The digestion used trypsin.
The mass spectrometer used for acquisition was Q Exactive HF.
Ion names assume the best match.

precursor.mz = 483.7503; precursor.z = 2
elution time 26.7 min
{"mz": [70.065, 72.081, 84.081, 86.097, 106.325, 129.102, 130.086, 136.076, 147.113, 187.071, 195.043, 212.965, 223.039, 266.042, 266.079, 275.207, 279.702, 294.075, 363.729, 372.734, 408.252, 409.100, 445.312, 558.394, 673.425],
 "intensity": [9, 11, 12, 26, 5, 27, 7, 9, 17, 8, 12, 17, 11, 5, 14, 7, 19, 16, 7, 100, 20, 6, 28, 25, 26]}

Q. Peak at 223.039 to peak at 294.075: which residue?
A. Observed difference: 71.036. Matching residue: alanine (A). Residue mass: 71.037.

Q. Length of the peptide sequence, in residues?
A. Residue count: 9.

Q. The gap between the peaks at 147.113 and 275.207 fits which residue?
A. gap=128.094; residue=lysine (K); residue mass=128.095

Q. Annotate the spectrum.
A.
ion	m/z
y1	147.113
y2	275.207
y4	445.312
y5	558.394
y5²⁺	279.702
y6	673.425
y7²⁺	372.734
y8²⁺	408.252
b2	223.039
b3	294.075
b4	409.100
y1-H2O	129.102
y1-NH3	130.086
y7-H2O²⁺	363.729
a2	195.043
a3	266.079
int(AD)	187.071
immonium K-NH3	84.081
immonium L/I	86.097

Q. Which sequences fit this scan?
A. C[Trioxidation]AADLGLKK (90%)

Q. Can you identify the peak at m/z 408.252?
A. The signal at m/z 408.252 is annotated y8²⁺: the last 8 residues (AADLGLKK), charge 2+.

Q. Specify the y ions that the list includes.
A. y1, y2, y4, y5, y6, y7 and y8.

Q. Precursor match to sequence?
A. The theoretical m/z is 483.7499, which gives an error of +0.9 ppm.

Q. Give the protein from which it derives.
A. Adenosine 5'-monophosphoramidase HINT1 (HINT1, P62958), residues 84 to 92; it is shared, with other genes numbering 3.